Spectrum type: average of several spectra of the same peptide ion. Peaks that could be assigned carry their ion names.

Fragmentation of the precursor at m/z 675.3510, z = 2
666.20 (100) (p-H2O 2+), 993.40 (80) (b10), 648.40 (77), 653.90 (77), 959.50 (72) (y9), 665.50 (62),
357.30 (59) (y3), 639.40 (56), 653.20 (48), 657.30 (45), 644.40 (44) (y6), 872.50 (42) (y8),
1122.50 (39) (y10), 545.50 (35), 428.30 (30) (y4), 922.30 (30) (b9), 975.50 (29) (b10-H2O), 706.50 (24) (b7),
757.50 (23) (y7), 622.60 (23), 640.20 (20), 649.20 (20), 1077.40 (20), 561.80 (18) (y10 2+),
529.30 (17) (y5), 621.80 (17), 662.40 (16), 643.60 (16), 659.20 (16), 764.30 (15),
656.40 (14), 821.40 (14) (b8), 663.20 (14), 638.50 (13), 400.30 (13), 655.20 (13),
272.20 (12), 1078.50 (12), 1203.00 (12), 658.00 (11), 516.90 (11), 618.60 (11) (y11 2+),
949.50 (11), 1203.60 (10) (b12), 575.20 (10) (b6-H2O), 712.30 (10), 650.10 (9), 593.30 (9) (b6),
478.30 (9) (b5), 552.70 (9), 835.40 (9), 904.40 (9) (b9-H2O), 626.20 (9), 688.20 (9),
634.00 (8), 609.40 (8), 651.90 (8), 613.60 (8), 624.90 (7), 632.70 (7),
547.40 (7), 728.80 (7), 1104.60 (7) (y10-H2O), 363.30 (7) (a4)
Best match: GGIYSDIDTAPLK (prob. 99%)
Mods: none
Formula: C60H96N14O21
Matched intensity: 46%
Bond coverage: 10 of 12
Species: Schizosaccharomyces pombe

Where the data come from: The sample derives from Schizosaccharomyces pombe. Fragmentation was done with CID. Fragment tolerance: 0.5 m/z.